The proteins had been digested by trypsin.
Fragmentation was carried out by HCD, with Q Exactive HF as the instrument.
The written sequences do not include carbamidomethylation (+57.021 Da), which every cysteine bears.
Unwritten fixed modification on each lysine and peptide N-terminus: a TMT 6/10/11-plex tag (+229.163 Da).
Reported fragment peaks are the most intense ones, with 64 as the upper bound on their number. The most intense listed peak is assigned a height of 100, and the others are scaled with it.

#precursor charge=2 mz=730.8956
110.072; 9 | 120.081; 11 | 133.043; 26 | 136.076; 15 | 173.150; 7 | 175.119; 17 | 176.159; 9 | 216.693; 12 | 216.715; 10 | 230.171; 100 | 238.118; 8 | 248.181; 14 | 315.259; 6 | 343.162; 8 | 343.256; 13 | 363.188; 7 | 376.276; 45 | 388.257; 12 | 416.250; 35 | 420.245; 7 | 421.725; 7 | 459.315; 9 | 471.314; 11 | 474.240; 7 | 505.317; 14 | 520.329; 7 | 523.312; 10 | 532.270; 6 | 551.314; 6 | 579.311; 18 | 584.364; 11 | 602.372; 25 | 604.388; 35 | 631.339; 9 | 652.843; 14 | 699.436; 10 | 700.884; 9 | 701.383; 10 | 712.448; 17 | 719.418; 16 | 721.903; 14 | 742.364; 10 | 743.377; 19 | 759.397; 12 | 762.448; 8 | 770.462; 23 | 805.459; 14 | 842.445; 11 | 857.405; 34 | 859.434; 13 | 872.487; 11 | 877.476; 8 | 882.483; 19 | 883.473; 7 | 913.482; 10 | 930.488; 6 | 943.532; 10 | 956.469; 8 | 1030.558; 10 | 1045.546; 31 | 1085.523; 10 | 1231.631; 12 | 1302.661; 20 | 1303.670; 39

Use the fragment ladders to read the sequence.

Precursor: m/z 730.8956; charge: 2+; neutral mass: 1459.777 Da.

In the y series, reading runs from the C-terminus and begins at water plus a proton (19.018):
y1 376.276: +357.258 = K(+229.16)
y2 505.317: +129.041 = E
y3 604.388: +99.071 = V
y4 719.418: +115.030 = D
y5 882.483: +163.065 = Y
y6 1045.546: +163.063 = Y
Beyond the last y ion, up to the whole peptide (MH+): 415.24 = W with the terminal +229.16

From the N-terminus, the b series, with one proton (1.007) as its origin:
b1 416.250: +415.243 = W with the terminal +229.16
b2 579.311: +163.061 = Y
b3 742.364: +163.053 = Y
b4 857.405: +115.041 = D
b5 956.469: +99.064 = V
b6 1085.523: +129.054 = E
Last b ion to MH+ minus water: 357.25 = K(+229.16)

The matched peptide reads WYYDVEK and has a calculated mass of 1459.775 Da.

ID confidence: firm
Interpreted peaks: Y immonium (136.076), whole tag (230.171), y1+ (376.276), a1+ (388.257), b1+ (416.250), y2+ (505.317), a2+ (551.314), b2+ (579.311), y3+ (604.388), y4+ (719.418), prec-H2O++ (721.903), b3+ (742.364), b4+ (857.405), y5+ (882.483), b5+ (956.469), y6+ (1045.546), b6+ (1085.523)
Likely co-fragmented peptide: ALTSPACACSALQVEVER (3+), giving y1+ (175.119), y4+ (532.270), b4+ (602.372), y5+ (631.339), y6+ (759.397), b6+ (770.462), y7+ (872.487), b7+ (930.488), y9+ (1030.558)